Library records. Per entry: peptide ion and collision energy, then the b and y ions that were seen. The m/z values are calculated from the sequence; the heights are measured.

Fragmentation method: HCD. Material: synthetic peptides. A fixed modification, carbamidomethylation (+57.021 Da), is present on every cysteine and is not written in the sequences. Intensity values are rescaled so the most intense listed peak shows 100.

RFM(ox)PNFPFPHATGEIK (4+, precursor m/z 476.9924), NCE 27
147.11 14 (y1)
226.11 32 (b3^2)
260.20 22 (y2)
304.18 19 (b2)
331.66 19 (b5^2)
366.20 15 (y10^3)
378.21 19 (y7^2)
405.19 21 (b6^2)
415.22 2 (y11^3)
426.73 76 (y8^2)
446.26 2 (y4)
451.21 100 (b3)
485.59 5 (y13^3)
500.27 23 (y9^2)
547.31 7 (y5)
548.79 87 (y10^2)
618.35 15 (y6)
622.33 39 (y11^2)
662.31 55 (b5)
679.35 1 (y12^2)
727.88 5 (y13^2)
755.40 7 (y7)
809.38 6 (b6)
852.46 57 (y8)
999.53 6 (y9)
1096.58 3 (y10)

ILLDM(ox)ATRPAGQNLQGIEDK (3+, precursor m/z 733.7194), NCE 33
147.11 30 (y1)
227.18 100 (b2)
262.14 31 (y2)
391.18 23 (y3)
504.27 10 (y4)
561.29 41 (y5)
689.35 17 (y6)
713.38 14 (y13^2)
763.90 12 (y14^2)
799.42 20 (y15^2)
802.43 7 (y7)
872.94 13 (y16^2)
916.47 7 (y8)
930.45 32 (y17^2)
986.99 34 (y18^2)
1043.53 6 (y19^2)
1044.53 21 (y9)
1101.55 6 (y10)
1172.59 6 (y11)
1269.64 6 (y12)

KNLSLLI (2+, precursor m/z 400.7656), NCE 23
132.10 91 (y1)
222.13 1 (b4^2)
243.15 2 (b2)
245.19 23 (y2)
278.68 1 (b5^2)
335.22 2 (b6^2)
356.23 6 (b3)
358.27 1 (y3)
443.26 6 (b4)
445.30 1 (y4)
556.35 100 (b5)
669.43 99 (b6)

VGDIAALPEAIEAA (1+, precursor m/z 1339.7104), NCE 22
456.25 2 (b5)
527.28 9 (b6)
640.37 42 (b7)
700.35 100 (y7)
737.42 2 (b8)
813.44 15 (y8)
866.46 8 (b9)
884.47 5 (y9)
937.50 18 (b10)
955.51 3 (y10)
1050.58 29 (b11)
1068.59 1 (y11)
1179.63 21 (b12)
1250.66 30 (b13)

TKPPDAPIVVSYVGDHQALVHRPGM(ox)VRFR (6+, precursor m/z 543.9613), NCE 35
175.12 17 (y1)
230.15 27 (b2)
270.14 5 (b5^2)
305.66 8 (b6^2)
322.19 3 (y2)
327.20 9 (b3)
354.19 54 (b7^2)
391.21 3 (y6^2)
391.21 3 (y9^3)
410.73 6 (b8^2)
439.74 6 (y7^2)
485.61 6 (y12^3)
517.79 5 (y8^2)
528.30 11 (y13^3)
539.28 37 (b5)
553.32 13 (b11^2)
573.98 50 (y14^3)
586.32 33 (y9^2)
602.31 4 (b17^3)
610.32 100 (b6)
612.33 20 (y15^3)
625.99 16 (b18^3)
631.33 100 (y16^3)
635.85 8 (y10^2)
664.35 73 (y17^3)
692.39 14 (y11^2)
707.37 10 (b7)
718.71 26 (y18^3)
727.91 18 (y12^2)
747.72 61 (y19^3)
780.74 18 (y20^3)
781.41 23 (y6)
791.94 14 (y13^2)
820.46 37 (b8)
860.47 8 (y14^2)
919.52 13 (b9)
938.48 4 (b18^2)
946.49 11 (y16^2)
996.03 5 (y17^2)

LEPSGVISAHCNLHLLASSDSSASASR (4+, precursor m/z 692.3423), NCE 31
175.12 43 (y1)
243.13 100 (b2)
420.22 74 (y4)
491.26 49 (y5)
578.29 54 (y6)
638.30 20 (y18^3)
665.32 65 (y7)
751.38 20 (y15^2)
780.35 20 (y8)
809.73 25 (y24^3)
842.08 75 (y25^3)
867.38 58 (y9)
954.41 86 (y10)
956.95 36 (y18^2)
1025.45 92 (y11)
1035.98 60 (y20^2)
1092.53 25 (y21^2)
1138.53 67 (y12)
1251.62 27 (y13)

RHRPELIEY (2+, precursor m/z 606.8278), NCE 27
182.08 28 (y1)
294.17 6 (b2)
311.12 7 (y2)
338.69 31 (b5^2)
395.23 9 (b6^2)
450.27 19 (b3)
451.77 26 (b7^2)
516.29 100 (b8^2)
537.29 15 (y4)
763.39 17 (y6)
919.49 6 (y7)
1056.55 27 (y8)

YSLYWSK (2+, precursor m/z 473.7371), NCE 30
147.11 8 (y1)
234.14 36 (y2)
251.10 26 (b2)
348.69 2 (y5^2)
364.19 16 (b3)
420.22 53 (y3)
583.29 53 (y4)
696.37 64 (y5)
783.40 100 (y6)

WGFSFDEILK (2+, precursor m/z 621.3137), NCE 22
147.11 38 (y1)
244.11 81 (b2)
260.20 21 (y2)
373.28 8 (y3)
391.18 38 (b3)
478.21 10 (b4)
499.76 15 (y8^2)
502.32 13 (y4)
617.35 25 (y5)
625.28 3 (b5)
740.30 3 (b6)
764.42 43 (y6)
851.45 100 (y7)
869.35 2 (b7)
982.43 5 (b8)
998.52 79 (y8)
1055.54 79 (y9)
1095.51 7 (b9)

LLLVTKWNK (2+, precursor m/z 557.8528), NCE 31
147.11 8 (y1)
227.18 100 (b2)
261.16 10 (y2)
338.69 1 (y5^2)
340.26 24 (b3)
388.23 7 (y6^2)
439.33 3 (b4)
444.77 46 (y7^2)
447.24 27 (y3)
501.31 22 (y8^2)
575.33 14 (y4)
676.38 67 (y5)
775.45 68 (y6)
854.55 1 (b7)
888.53 99 (y7)
968.59 1 (b8)
1001.61 11 (y8)

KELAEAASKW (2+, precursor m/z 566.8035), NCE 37
205.10 88 (y1)
258.14 54 (b2)
333.19 100 (y2)
371.23 48 (b3)
420.22 65 (y3)
438.23 8 (y8^2)
442.27 40 (b4)
464.76 7 (b9^2)
491.26 36 (y4)
562.30 46 (y5)
571.31 35 (b5)
642.35 65 (b6)
691.34 36 (y6)
713.38 80 (b7)
762.38 51 (y7)
800.41 66 (b8)
875.46 66 (y8)
928.51 21 (b9)
1004.50 42 (y9)

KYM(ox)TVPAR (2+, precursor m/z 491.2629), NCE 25
175.12 17 (y1)
246.16 2 (y2)
292.17 23 (b2)
343.21 35 (y3)
345.68 3 (y6^2)
427.22 34 (y7^2)
439.20 11 (b3)
442.28 12 (y4)
540.25 3 (b4)
543.32 49 (y5)
639.32 17 (b5)
690.36 67 (y6)
807.41 8 (b7)
853.42 100 (y7)